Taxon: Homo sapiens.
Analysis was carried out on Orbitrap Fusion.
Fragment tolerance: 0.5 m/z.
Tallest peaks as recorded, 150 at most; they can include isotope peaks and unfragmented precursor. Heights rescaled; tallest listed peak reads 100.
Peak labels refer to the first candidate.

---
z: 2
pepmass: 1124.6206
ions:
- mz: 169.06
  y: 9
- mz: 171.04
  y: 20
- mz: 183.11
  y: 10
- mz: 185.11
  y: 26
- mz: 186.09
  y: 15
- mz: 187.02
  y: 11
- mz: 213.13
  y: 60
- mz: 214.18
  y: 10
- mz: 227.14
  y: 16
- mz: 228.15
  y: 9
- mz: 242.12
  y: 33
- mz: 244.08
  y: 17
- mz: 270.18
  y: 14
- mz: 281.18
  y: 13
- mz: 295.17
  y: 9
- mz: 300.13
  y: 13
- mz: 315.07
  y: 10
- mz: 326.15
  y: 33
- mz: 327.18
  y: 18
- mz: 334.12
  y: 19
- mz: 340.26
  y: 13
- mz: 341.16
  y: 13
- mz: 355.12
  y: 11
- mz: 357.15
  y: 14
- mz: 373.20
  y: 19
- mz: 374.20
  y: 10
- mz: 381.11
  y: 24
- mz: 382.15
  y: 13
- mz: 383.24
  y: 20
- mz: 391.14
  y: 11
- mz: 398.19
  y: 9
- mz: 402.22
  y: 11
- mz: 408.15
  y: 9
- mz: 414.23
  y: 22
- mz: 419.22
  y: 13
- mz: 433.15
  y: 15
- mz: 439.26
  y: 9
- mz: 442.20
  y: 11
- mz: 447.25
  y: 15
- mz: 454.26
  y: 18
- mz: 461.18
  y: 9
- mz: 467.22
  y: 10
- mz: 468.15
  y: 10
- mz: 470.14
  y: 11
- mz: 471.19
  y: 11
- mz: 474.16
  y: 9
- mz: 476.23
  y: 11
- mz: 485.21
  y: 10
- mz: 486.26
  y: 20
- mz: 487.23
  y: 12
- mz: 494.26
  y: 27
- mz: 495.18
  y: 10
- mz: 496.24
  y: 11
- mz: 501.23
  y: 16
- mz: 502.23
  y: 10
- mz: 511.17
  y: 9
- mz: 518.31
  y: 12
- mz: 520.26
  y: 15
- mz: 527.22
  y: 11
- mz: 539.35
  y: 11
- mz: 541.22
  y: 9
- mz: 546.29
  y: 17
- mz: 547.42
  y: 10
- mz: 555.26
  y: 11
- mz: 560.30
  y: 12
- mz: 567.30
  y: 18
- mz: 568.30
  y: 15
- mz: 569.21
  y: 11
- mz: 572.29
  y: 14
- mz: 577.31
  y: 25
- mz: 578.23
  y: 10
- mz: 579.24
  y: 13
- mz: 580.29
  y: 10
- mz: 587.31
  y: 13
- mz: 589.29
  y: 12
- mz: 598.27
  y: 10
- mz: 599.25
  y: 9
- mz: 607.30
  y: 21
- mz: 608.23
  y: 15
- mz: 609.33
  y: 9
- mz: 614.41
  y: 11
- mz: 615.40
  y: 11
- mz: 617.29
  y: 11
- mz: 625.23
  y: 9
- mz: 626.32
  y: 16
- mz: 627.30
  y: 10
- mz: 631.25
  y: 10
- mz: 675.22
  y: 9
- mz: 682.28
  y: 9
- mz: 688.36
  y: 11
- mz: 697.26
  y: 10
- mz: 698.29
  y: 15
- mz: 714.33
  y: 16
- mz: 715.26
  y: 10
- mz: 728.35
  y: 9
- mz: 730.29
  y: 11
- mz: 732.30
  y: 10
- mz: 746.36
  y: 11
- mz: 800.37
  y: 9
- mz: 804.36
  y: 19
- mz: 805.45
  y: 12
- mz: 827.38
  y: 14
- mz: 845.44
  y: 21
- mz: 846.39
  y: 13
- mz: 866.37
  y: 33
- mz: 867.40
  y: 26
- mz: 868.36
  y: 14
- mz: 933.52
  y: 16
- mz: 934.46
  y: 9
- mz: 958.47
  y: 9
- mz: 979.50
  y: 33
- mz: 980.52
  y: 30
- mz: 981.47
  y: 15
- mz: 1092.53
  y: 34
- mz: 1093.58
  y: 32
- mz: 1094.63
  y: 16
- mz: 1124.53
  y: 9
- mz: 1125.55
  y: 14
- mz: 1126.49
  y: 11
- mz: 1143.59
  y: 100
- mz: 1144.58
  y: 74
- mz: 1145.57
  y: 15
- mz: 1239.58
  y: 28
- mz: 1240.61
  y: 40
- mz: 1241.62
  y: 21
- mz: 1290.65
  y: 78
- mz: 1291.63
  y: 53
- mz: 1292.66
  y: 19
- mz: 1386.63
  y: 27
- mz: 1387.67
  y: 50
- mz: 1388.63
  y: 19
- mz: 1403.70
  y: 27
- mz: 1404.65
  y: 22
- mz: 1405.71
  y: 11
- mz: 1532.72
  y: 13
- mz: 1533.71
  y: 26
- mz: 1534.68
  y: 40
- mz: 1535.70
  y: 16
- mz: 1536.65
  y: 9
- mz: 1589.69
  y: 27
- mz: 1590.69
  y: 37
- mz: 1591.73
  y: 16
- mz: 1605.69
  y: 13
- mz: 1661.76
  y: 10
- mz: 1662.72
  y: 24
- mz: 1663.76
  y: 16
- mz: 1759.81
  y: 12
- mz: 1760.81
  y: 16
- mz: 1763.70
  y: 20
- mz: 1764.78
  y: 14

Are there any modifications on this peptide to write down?
Yes. Present: a heavy SILAC label on K20.

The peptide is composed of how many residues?
20 residues long.

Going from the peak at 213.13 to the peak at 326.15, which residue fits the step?
The step is 113.02; leucine or isoleucine (L/I) has residue mass 113.08 and matches it.

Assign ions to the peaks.
1143.59: y10
1290.65: y11
1144.58: y10 13C
213.13: b2
1291.63: y11 13C
326.15: b3
1403.70: y12
185.11: a2
577.31: y5
414.23: y4
1404.65: y12 13C
845.44: b8
804.36: y7
327.18: y3
546.29: b5
1760.81: y16 13C
933.52: y8
572.29: y10(2+)
827.38: b8-H2O
846.39: b8 13C
1532.72: y13
1759.81: y16
560.30: y5-NH3
518.31: a5
805.45: y7 13C
578.23: y5 13C
958.47: b9
934.46: y8 13C

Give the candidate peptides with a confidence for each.
1. VLLYGLGEIFPIENIYSATK[+8.0142] (high)